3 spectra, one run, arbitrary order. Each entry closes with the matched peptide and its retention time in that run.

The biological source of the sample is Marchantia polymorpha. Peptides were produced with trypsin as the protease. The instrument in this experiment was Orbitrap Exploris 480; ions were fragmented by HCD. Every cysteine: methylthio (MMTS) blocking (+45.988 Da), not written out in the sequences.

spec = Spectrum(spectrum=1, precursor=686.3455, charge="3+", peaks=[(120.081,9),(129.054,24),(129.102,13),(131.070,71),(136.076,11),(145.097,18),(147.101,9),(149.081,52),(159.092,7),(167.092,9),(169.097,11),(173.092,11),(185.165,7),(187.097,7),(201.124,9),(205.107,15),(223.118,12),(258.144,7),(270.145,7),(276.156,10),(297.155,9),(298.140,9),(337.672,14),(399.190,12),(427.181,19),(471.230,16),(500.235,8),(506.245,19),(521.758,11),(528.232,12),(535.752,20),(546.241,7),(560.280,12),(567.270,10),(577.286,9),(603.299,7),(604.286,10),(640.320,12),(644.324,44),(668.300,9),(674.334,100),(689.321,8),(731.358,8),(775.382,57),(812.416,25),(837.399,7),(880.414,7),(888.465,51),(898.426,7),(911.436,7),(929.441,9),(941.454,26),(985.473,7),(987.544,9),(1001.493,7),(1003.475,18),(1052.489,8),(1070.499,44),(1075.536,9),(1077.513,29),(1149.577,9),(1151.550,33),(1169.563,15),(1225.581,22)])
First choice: TADKDLPAEEVLTPATEEK, 99%
What each peak is: {"129.102": "y1-H2O", "145.097": "a2", "169.097": "internal PA", "173.092": "b2", "258.144": "y2-H2O", "270.145": "internal TPA", "276.156": "y2", "298.140": "internal PAE", "337.672": "y6^2+", "399.190": "b4-NH3", "427.181": "internal PAEE", "471.230": "b9^2+", "506.245": "y4", "528.232": "internal PATEE", "535.752": "b10^2+", "577.286": "y5", "644.324": "b6", "674.334": "y6", "775.382": "y7", "812.416": "b8", "888.465": "y8", "941.454": "b9", "987.544": "y9", "1052.489": "b10-H2O", "1070.499": "b10", "1151.550": "b11-H2O", "1169.563": "b11"}
Retention time: 66.0 min

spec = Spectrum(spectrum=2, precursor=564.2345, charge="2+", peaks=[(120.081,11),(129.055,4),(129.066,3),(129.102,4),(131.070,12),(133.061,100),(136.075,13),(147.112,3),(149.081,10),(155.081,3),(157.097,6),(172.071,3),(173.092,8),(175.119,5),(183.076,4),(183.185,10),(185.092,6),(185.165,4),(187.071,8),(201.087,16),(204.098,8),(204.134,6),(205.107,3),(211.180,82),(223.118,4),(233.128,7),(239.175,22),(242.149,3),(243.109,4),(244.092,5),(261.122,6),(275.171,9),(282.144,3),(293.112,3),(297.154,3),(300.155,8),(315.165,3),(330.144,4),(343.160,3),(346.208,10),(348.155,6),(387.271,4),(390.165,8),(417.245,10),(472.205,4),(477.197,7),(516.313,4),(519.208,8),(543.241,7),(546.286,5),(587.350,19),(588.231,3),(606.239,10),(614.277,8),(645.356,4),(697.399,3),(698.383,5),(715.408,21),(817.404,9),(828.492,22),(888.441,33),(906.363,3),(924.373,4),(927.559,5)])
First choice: SPYEEFGGGAN, 99%
What each peak is: {"120.081": "imm F", "133.061": "y1", "136.075": "imm Y", "157.097": "a2", "172.071": "internal GGG", "185.092": "b2", "187.071": "y2-NH3", "204.098": "y2", "243.109": "y3-H2O", "244.092": "y3-NH3", "261.122": "y3", "330.144": "b3-H2O", "348.155": "b3", "390.165": "internal PYE", "477.197": "b4", "519.208": "internal PYEE", "588.231": "b5-H2O", "606.239": "b5", "906.363": "b9-H2O", "924.373": "b9"}
Retention time: 67.8 min

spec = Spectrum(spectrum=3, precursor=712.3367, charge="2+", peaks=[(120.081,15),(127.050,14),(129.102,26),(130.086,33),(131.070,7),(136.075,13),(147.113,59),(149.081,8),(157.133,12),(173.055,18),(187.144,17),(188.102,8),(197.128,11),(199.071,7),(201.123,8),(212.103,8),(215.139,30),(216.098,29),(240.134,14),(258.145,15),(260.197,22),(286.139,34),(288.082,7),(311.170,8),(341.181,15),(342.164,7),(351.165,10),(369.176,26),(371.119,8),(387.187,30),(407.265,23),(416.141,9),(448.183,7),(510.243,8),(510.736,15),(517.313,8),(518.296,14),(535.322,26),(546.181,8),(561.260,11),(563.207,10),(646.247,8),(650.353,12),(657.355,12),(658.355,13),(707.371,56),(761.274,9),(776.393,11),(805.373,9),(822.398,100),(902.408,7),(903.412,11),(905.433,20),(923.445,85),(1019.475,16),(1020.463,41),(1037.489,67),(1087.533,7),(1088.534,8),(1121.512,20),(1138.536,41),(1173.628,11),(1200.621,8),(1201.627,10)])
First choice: GDLTNTN(+0.98)GDQFLK, 99%
What each peak is: {"120.081": "imm F", "129.102": "y1-H2O", "130.086": "y1-NH3", "147.113": "y1", "173.055": "b2", "187.144": "internal LT-CO", "188.102": "internal TN-CO", "197.128": "internal LT-H2O", "215.139": "internal LT", "216.098": "internal TN", "258.145": "a3", "260.197": "y2", "286.139": "b3", "288.082": "internal N(+0.98)GD", "369.176": "b4-H2O", "387.187": "b4", "407.265": "y3", "416.141": "internal N(+0.98)GDQ", "448.183": "internal GDQF", "510.243": "y9-H2O^2+", "510.736": "y9-NH3^2+", "517.313": "y4-H2O", "518.296": "y4-NH3", "535.322": "y4", "561.260": "y10-NH3^2+", "650.353": "y5", "707.371": "y6", "805.373": "y7-NH3", "822.398": "y7", "905.433": "y8-H2O", "923.445": "y8", "1019.475": "y9-H2O", "1020.463": "y9-NH3", "1037.489": "y9", "1121.512": "y10-NH3", "1138.536": "y10"}
Retention time: 71.8 min